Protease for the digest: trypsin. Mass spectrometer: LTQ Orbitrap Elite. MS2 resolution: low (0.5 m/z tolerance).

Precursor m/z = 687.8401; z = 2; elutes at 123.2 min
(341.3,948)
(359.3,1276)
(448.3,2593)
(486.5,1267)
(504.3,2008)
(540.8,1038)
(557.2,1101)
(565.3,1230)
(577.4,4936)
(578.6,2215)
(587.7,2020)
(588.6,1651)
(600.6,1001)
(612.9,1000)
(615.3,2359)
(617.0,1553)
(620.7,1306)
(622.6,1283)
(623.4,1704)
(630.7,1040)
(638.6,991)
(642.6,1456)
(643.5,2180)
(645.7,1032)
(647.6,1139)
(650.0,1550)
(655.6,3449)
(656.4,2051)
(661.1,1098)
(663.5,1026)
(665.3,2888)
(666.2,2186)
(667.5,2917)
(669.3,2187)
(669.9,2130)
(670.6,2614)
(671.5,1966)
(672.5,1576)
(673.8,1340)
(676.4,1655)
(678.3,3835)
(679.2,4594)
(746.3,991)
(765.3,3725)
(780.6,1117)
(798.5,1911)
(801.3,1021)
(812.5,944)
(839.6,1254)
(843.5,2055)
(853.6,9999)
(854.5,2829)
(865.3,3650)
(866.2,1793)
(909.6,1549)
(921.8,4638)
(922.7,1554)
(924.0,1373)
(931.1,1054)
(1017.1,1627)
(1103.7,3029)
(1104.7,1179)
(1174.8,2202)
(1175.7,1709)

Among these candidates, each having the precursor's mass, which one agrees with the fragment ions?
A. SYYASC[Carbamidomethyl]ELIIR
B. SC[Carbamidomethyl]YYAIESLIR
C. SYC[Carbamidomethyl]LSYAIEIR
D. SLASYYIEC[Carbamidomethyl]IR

Answer: D, SLASYYIEC[Carbamidomethyl]IR.

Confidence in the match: 0.99
Annotated peaks:
448.3  y3
577.4  y4
853.6  y6
1103.7  y8
1174.8  y9
359.3  b4
798.5  b7
341.3  b4-H2O
504.3  b5-H2O
667.5  b6-H2O
780.6  b7-H2O
909.6  b8-H2O
679.2  precursor-H2O++
854.5  y6 isotope
1104.7  y8 isotope
1175.7  y9 isotope